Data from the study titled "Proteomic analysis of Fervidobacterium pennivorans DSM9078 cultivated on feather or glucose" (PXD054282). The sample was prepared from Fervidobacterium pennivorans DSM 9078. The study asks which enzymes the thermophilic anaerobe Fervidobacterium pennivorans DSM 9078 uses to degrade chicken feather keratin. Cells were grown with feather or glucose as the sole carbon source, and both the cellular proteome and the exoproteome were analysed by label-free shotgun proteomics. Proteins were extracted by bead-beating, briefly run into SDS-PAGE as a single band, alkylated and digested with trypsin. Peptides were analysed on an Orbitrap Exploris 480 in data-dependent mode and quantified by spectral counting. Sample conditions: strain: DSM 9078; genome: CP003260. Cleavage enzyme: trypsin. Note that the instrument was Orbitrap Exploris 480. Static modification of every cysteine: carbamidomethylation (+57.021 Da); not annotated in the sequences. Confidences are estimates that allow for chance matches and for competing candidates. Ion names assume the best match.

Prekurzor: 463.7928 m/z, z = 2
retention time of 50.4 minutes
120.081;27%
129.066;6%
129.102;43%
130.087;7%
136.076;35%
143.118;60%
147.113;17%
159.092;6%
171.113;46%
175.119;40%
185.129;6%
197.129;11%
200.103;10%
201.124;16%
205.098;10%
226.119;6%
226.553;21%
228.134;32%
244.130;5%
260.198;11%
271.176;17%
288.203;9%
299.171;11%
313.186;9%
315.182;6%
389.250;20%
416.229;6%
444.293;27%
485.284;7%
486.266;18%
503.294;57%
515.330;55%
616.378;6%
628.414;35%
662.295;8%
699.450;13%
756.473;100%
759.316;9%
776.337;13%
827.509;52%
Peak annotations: [(175.12, "y1+"), (288.20, "y2+"), (444.29, "y4+"), (515.33, "y5+"), (628.41, "y6+"), (699.45, "y7+"), (756.47, "y8+"), (827.51, "y9+"), (171.11, "b2+"), (228.13, "b3+"), (299.17, "b4+"), (271.18, "y2-NH3+"), (143.12, "a2+"), (129.07, "int AG"), (185.13, "int AL"), (200.10, "int AGA"), (313.19, "int AGAL")]
Best candidate: VAGALAGVIR
Match confidence: 99%
Modifications: none
Monoisotopic mass: 925.5709 Da
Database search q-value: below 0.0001
Organism: Fervidobacterium pennivorans